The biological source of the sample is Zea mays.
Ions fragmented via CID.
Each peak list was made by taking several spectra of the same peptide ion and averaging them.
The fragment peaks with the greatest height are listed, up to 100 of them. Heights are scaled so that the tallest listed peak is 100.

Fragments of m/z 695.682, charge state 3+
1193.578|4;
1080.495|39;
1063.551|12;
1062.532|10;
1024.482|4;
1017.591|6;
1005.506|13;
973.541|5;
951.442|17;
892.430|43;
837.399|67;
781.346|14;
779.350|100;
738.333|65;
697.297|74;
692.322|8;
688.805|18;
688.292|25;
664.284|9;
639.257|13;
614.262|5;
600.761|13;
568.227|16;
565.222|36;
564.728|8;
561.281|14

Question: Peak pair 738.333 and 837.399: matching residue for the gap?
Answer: The spacing comes out at 99.066. That corresponds to valine (V), residue mass 99.068.

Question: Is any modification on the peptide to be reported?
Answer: Nope.

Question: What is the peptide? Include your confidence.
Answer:
  DIHSDAVVWGLISMVDAEK - firm

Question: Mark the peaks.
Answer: 779.350 y7 | 837.399 b8 | 738.333 b7 | 892.430 y8 | 1080.495 b10 | 568.227 b5 | 561.281 y5 | 1005.506 y9 | 639.257 b6 | 1063.551 y10 isotope | 1062.532 y10 | 692.322 y6 | 1193.578 b11